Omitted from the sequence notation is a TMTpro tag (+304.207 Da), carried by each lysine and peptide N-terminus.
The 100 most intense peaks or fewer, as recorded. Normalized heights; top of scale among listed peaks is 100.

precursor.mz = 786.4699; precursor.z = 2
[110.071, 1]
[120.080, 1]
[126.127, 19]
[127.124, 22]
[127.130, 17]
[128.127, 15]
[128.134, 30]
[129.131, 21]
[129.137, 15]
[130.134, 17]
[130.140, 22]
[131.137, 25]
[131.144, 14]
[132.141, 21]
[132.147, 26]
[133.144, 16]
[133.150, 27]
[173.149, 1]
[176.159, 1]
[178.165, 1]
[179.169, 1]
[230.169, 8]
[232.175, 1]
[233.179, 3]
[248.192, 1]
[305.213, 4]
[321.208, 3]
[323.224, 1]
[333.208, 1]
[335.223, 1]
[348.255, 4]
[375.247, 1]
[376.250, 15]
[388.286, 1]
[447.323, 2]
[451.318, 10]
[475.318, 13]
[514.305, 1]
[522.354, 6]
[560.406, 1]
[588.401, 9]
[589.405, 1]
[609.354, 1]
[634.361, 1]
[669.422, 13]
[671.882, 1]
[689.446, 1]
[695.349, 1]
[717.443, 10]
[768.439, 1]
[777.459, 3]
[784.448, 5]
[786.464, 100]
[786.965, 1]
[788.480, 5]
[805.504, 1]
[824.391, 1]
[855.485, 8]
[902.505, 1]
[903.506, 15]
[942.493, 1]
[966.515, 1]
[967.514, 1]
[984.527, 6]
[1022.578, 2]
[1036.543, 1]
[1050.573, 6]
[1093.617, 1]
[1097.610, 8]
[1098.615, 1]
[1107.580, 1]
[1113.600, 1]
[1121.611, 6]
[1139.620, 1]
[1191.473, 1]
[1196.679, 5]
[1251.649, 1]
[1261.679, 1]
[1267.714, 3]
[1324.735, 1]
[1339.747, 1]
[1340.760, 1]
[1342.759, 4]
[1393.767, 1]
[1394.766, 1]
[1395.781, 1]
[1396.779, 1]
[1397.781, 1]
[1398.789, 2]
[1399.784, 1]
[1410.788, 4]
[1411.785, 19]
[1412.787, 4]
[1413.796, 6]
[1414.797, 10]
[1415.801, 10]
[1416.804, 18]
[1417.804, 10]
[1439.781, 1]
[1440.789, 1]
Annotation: immonium F = 120.08; reporter ion = 126.13; reporter ion = 127.12; reporter ion = 127.13; reporter ion = 128.13; reporter ion = 128.13; reporter ion = 129.13; reporter ion = 129.14; reporter ion = 130.13; reporter ion = 130.14; reporter ion = 131.14; reporter ion = 131.14; reporter ion = 132.14; reporter ion = 132.15; reporter ion = 133.14; reporter ion = 133.15; tag ion = 305.21; a1 = 348.26; b1 = 376.25; a2 = 447.32; y1 = 451.32; b2 = 475.32; y2 = 522.35; a3 = 560.41; b3 = 588.40; b3 iso1 = 589.41; y3 = 669.42; a4 = 689.45; b4 = 717.44; parent-H2O²⁺ = 777.46; y4 = 784.45; parent²⁺ = 786.46; parent²⁺ iso1 = 786.97; b5 = 788.48; y5 = 855.49; b6 = 903.51; y6-H2O = 966.52; y6-H2O iso1 = 967.51; y6 = 984.53; a7 = 1022.58; b7 = 1050.57; a8 = 1093.62; y7 = 1097.61; y7 iso1 = 1098.62; b8 = 1121.61; y8 = 1196.68
Proposed peptides:
1. AVLEADFAK (99%)
PTMs: only the fixed ones; Formula: C60[13C]14H120N12[15N]4O20; Matched intensity: 82%; Bond coverage: 8 of 8; From protein: Proteasome subunit beta type-7 (PSMB7, Q99436); Residues: 23-31; Protein's organism: Homo sapiens; Neutral mass: 1570.925 Da

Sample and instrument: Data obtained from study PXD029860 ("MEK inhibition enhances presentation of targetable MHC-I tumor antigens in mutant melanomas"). The analysed material came from Homo sapiens. The proteins were cleaved with trypsin. The spectra come from Orbitrap Exploris 480, and fragmentation was by HCD.